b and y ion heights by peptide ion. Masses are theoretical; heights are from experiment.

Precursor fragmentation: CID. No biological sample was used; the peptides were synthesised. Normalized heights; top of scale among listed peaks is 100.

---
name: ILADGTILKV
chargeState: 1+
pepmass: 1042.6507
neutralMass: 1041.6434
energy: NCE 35
m_z: [929.567, 925.572, 816.483, 797.477, 745.445, 684.393, 630.419, 573.397, 571.309, 472.349, 470.261, 413.239, 359.265]
RelativeIntensity: [4, 31, 25, 39, 21, 68, 100, 3, 38, 12, 6, 17, 6]
assignment: ["y9", "b9", "y8", "b8", "y7", "b7", "y6", "y5", "b6", "y4", "b5", "b4", "y3"]

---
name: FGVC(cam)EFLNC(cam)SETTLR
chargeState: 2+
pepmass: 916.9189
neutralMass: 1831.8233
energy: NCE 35
m_z: [1658.719, 1545.635, 1529.672, 1444.587, 1369.642, 1343.539, 1240.599, 1214.497, 1127.465, 1093.531, 980.447, 967.434, 866.404, 853.391, 843.385, 814.874, 765.340, 740.307, 706.373, 619.341, 593.239, 547.269, 490.727, 490.298, 464.196, 389.251, 304.166, 288.203]
RelativeIntensity: [3, 1, 11, 4, 33, 6, 89, 2, 4, 65, 100, 6, 41, 20, 8, 34, 33, 9, 24, 10, 9, 1, 4, 14, 4, 7, 2, 2]
assignment: ["b14", "b13", "y12", "b12", "y11", "b11", "y10", "b10", "b9", "y9", "y8", "b8", "y7", "b7", "y14^2+", "y13^2+", "y12^2+", "b6", "y6", "y5", "b5", "y9^2+", "y8^2+", "y4", "b4", "y3", "b3", "y2"]

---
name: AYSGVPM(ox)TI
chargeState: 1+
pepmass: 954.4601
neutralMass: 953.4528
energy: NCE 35
m_z: [823.365, 722.318, 720.360, 633.328, 478.230, 477.238]
RelativeIntensity: [7, 3, 6, 2, 4, 100]
assignment: ["b8", "b7", "y7", "y6", "b5", "y4"]

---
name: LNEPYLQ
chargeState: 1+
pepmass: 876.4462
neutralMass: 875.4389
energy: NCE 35
m_z: [763.362, 730.377, 649.319, 617.293, 520.277, 423.224, 260.160]
RelativeIntensity: [1, 100, 16, 15, 89, 3, 3]
assignment: ["y6", "b6", "y5", "b5", "y4", "y3", "y2"]

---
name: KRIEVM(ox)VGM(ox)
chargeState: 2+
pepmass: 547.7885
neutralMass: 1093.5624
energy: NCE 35
m_z: [966.475, 929.524, 872.502, 810.374, 773.434, 697.290, 626.398, 568.247, 527.330, 483.741, 469.179, 465.266, 436.755, 398.287, 387.221, 322.143, 285.203, 223.075, 166.053]
RelativeIntensity: [10, 72, 100, 10, 79, 2, 64, 15, 40, 63, 36, 58, 58, 6, 15, 39, 10, 59, 25]
assignment: ["y8", "b8", "b7", "y7", "b6", "y6", "b5", "y5", "b4", "y8^2+", "y4", "b8^2+", "b7^2+", "b3", "b6^2+", "y3", "b2", "y2", "y1"]

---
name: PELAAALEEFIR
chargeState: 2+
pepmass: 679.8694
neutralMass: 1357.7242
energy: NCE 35
m_z: [1261.679, 1184.620, 1132.636, 1071.536, 1019.552, 948.515, 924.467, 877.478, 806.441, 795.425, 693.357, 666.382, 631.343, 566.822, 564.314, 553.298, 510.280, 482.261, 474.761, 439.243, 435.271, 411.224, 403.724, 340.187, 288.203, 227.103]
RelativeIntensity: [4, 11, 58, 9, 59, 79, 12, 100, 80, 17, 62, 22, 8, 9, 37, 38, 3, 26, 4, 3, 14, 24, 5, 34, 7, 25]
assignment: ["y11", "b11", "y10", "b10", "y9", "y8", "b9", "y7", "y6", "b8", "y5", "b7", "y11^2+", "y10^2+", "y4", "b6", "y9^2+", "b5", "y8^2+", "y7^2+", "y3", "b4", "y6^2+", "b3", "y2", "b2"]

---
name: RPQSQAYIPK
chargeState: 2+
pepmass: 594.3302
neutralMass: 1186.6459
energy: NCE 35
m_z: [1031.552, 944.495, 831.411, 668.347, 521.277, 472.751, 416.209, 357.250, 334.677, 244.166]
RelativeIntensity: [2, 100, 13, 4, 1, 3, 4, 2, 1, 32]
assignment: ["y9", "b8", "b7", "b6", "b9^2+", "b8^2+", "b7^2+", "y3", "b6^2+", "y2"]

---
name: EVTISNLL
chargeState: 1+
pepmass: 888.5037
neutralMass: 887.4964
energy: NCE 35
m_z: [757.409, 660.393, 644.325, 559.345, 530.282, 446.261, 443.250, 330.166]
RelativeIntensity: [100, 17, 12, 11, 7, 7, 5, 1]
assignment: ["b7", "y6", "b6", "y5", "b5", "y4", "b4", "b3"]

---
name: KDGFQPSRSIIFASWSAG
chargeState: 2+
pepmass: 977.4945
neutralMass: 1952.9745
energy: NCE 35
m_z: [1825.887, 1720.881, 1710.860, 1653.838, 1534.801, 1506.770, 1447.769, 1378.711, 1376.732, 1281.659, 1229.664, 1194.627, 1116.580, 1038.526, 1003.496, 951.493, 939.979, 916.464, 913.447, 904.460, 860.944, 855.934, 838.409, 827.423, 767.904, 760.362, 753.889, 725.325, 724.388, 689.859, 688.870, 673.330, 641.333, 615.336, 578.257, 576.278, 558.793, 507.220, 448.219, 420.188]
RelativeIntensity: [10, 1, 12, 2, 5, 8, 38, 37, 27, 3, 49, 7, 26, 3, 2, 4, 100, 14, 9, 73, 67, 8, 35, 2, 29, 10, 10, 17, 22, 3, 10, 4, 2, 7, 8, 5, 8, 5, 4, 7]
assignment: ["y17", "b15", "y16", "y15", "b14", "y14", "b13", "y13", "b12", "y12", "b11", "y11", "b10", "y10", "b9", "y9", "b17^2+", "b8", "y17^2+", "b16^2+", "b15^2+", "y16^2+", "y8", "y15^2+", "b14^2+", "b7", "y14^2+", "y7", "b13^2+", "y13^2+", "b12^2+", "b6", "y12^2+", "b11^2+", "y6", "b5", "b10^2+", "y5", "b4", "y4"]